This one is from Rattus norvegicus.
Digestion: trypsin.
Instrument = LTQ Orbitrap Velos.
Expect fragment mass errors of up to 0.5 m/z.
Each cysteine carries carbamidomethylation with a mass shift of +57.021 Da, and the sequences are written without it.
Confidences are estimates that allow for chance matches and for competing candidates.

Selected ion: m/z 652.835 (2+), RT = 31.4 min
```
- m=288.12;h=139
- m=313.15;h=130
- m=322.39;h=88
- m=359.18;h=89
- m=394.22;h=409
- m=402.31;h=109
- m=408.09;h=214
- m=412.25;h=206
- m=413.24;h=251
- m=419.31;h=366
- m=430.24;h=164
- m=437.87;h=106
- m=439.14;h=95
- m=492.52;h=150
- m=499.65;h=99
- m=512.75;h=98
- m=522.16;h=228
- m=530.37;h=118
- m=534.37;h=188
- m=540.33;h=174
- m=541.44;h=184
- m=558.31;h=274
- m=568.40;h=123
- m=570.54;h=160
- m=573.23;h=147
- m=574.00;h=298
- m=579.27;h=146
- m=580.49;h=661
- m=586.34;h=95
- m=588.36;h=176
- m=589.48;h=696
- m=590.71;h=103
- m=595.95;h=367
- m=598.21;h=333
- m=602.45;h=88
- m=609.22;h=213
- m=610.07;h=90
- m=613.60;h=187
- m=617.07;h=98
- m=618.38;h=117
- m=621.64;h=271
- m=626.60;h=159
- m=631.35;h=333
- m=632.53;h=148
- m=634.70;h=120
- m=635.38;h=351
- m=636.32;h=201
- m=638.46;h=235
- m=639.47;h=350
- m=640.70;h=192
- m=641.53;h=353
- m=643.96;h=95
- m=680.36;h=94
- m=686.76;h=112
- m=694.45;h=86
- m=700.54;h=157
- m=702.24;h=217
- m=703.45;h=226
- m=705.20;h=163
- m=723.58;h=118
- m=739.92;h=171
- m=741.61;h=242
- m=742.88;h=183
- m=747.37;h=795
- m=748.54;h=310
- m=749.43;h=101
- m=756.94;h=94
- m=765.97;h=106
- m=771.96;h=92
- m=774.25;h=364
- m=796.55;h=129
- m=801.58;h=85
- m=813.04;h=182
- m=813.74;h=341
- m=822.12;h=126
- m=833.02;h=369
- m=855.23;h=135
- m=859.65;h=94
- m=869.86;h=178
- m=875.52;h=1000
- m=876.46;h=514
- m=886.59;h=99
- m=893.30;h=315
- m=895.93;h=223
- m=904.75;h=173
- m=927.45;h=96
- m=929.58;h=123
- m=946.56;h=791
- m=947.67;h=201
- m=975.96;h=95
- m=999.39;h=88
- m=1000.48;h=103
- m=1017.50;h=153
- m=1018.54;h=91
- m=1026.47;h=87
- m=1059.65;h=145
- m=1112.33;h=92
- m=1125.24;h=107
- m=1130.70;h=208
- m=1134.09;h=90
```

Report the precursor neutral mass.
1303.655 Da, obtained as 2 × (m/z − 1.00728).

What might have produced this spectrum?
SASLAQVNDMLR
Match probability: 99%

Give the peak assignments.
{"b4": 359.18, "a5 or y3-17": 402.31, "b5-18": 412.25, "y3": 419.31, "b5": 430.24, "y9(2+) or a6": 530.37, "y4": 534.37, "b6-18": 540.33, "b6": 558.31, "y10(2+)": 574.00, "y5-17": 631.35, "y5-17 13C": 632.53, "parent-18(2+)": 643.96, "y6": 747.37, "y6 13C": 748.54, "y7": 875.52, "y7 13C": 876.46, "y8": 946.56, "y8 13C": 947.67, "b10-17": 1000.48, "b10": 1017.50, "b10 13C": 1018.54, "y9": 1059.65, "b11": 1130.70}

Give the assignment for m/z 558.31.
m/z 558.31 is labelled b6, which refers to the first 6 residues (SASLAQ), charge 1+.